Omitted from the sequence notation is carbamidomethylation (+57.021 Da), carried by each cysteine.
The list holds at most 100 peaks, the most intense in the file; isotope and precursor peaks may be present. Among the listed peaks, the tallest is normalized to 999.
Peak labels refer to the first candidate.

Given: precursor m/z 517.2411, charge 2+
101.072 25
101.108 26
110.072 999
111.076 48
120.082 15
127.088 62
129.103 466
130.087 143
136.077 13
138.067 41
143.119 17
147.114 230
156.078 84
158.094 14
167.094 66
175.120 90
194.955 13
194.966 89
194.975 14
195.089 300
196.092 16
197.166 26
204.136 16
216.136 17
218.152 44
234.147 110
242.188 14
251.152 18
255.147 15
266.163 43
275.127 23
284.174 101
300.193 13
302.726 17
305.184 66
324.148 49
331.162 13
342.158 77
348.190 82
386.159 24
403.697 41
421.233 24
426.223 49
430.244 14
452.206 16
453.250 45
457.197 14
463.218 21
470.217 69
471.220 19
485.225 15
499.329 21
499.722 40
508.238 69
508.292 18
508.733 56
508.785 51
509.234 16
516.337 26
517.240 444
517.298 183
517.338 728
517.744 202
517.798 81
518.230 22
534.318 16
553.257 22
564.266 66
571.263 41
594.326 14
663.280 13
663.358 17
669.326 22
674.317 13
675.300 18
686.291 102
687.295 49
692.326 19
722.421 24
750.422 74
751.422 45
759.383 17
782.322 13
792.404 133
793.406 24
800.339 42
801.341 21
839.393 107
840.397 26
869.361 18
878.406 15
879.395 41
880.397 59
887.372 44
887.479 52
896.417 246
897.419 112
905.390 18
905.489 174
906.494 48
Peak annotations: 110.072 is immonium H | 129.103 is y1-H2O+ | 517.240 is p++ | 195.089 is b2+ | 896.417 is y8+ | 147.114 is y1+ | 517.744 is p++ isotope | 130.087 is y1-NH3+ | 897.419 is y8+ isotope | 234.147 is y2+ | 839.393 is y7+ | 686.291 is b6+ | 348.190 is y3+ | 342.158 is b3+ | 470.217 is b4+ | 508.238 is p-H2O++ | 564.266 is y5+ | 167.094 is a2+ | 324.148 is b3-H2O+ | 687.295 is b6+ isotope | 111.076 is immonium H isotope | 887.372 is b8+ | 800.339 is b7+ | 879.395 is y8-NH3+ | 571.263 is b5+ | 101.108 is immonium K | 840.397 is y7+ isotope | 101.072 is immonium Q | 553.257 is b5-H2O+ | 463.218 is y4+ | 801.341 is b7+ isotope | 692.326 is y6+ | 471.220 is b4+ isotope | 869.361 is b8-H2O+ | 675.300 is y6-NH3+ | 216.136 is y2-H2O+ | 452.206 is b4-H2O+ | 196.092 is b2+ isotope | 120.082 is immonium F | 878.406 is y8-H2O+ | 331.162 is y3-NH3+ | 782.322 is b7-H2O+ | 674.317 is y6-H2O+
Interpretation: HGFQTDNSK
Assignment confidence: almost certain, 99%
Modifications: none
Calculated monoisotopic mass: 1032.4625 Da
Backbone bonds with an ion: 8 of 8
Protein's organism: Homo sapiens
Precursor neutral mass: 1032.468 Da
Order not shown by the fragments: none

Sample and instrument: In terms of species, the sample is from Homo sapiens. Conditions of this sample: material: saliva; clinical group: healthy; fraction: 6. Digestion was done with trypsin. How were the ions fragmented? By HCD.